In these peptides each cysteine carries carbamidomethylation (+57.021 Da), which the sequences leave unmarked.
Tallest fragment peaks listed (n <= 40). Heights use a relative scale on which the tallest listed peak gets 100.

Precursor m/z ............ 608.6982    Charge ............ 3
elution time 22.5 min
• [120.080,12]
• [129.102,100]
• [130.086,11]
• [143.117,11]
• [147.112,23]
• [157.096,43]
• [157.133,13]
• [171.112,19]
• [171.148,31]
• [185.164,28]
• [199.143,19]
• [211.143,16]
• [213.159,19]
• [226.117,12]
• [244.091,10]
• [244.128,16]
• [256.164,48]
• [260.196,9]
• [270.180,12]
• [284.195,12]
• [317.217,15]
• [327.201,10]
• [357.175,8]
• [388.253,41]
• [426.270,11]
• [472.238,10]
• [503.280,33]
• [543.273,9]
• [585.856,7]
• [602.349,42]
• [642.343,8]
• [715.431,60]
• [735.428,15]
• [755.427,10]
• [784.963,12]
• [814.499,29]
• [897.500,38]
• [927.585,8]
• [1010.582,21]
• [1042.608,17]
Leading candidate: GVVVAIDKDIVLVDAGLK (0.99)
Modified residues: none
Cleavages seen: 15 of 17
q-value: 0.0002
Measured neutral mass: 1823.073 Da
Order not fixed by the main ion series: G1-V2, I6-D7
Assigned peaks:
• [120.080,12] <none>
• [129.102,100] <a2+>
• [130.086,11] <y1-NH3+>
• [143.117,11] <internal-VA-CO>
• [147.112,23] <y1+>
• [157.096,43] <b2+>
• [157.133,13] <none>
• [171.112,19] <internal-VA>
• [171.148,31] <internal-VV-CO>
• [185.164,28] <internal-IV-CO>
• [199.143,19] <internal-VV>
• [211.143,16] <none>
• [213.159,19] <internal-IV>
• [226.117,12] <none>
• [244.091,10] <internal-DAG>
• [244.128,16] <internal-DK>
• [256.164,48] <b3+>
• [260.196,9] <y2+>
• [270.180,12] <internal-VVA>
• [284.195,12] <internal-VAI>
• [317.217,15] <y3+>
• [327.201,10] <none>
• [357.175,8] <internal-DAGL>
• [388.253,41] <y4+>
• [426.270,11] <b5+>
• [472.238,10] <internal-IDKD>
• [503.280,33] <y5+>
• [543.273,9] <none>
• [585.856,7] <y11++>
• [602.349,42] <y6+>
• [642.343,8] <none>
• [715.431,60] <y7+>
• [735.428,15] <y14++>
• [755.427,10] <none>
• [784.963,12] <y15++>
• [814.499,29] <y8+>
• [897.500,38] <b9+>
• [927.585,8] <y9+>
• [1010.582,21] <b10+>
• [1042.608,17] <y10+>

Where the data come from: Cleaved with trypsin. How were the spectra acquired? On Q Exactive HF, using HCD.